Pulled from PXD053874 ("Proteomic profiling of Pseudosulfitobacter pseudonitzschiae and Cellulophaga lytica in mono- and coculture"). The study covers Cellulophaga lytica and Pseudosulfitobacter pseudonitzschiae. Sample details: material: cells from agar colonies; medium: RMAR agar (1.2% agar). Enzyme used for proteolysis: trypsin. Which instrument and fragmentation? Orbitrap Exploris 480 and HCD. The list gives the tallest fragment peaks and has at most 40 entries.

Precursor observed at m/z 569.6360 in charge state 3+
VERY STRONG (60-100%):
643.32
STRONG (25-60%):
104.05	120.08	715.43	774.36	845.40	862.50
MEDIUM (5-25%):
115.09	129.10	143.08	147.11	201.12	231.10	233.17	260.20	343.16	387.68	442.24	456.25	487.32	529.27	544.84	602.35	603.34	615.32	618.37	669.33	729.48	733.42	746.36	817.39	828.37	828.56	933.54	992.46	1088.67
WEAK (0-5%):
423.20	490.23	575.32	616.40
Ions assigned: 147.11: y1 +K; 260.20: y2 +L; 487.32: y4 +NI; 602.35: y5 +D; 715.43: y6 +L; 862.50: y7 +F; 933.54: y8 +A; 442.24: b4; 529.27: b5 +S; 643.32: b6 +N; 774.36: b7 +M; 387.68: b7++; 845.40: b8 +A; 423.20: b8++; 992.46: b9 +F; 129.10: y1-H2O; 828.37: b8-NH3; 615.32: a6; 746.36: a7; 343.16: internal-LDN; 456.25: internal-LDNI; 490.23: internal-FLDN; 104.05: M immonium; 120.08: F immonium
First choice: RGVESNMAFLDNILK (confidence 0.99)
PTMs: none; Molecular formula: C74H123N21O23S; Calculated monoisotopic mass: 1705.8821 Da; Precursor error: +2.4 ppm; Intensity explained: 75%; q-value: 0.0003; Taxon: Cellulophaga lytica; Order not fixed by the main ion series: R1-E4, N12-I13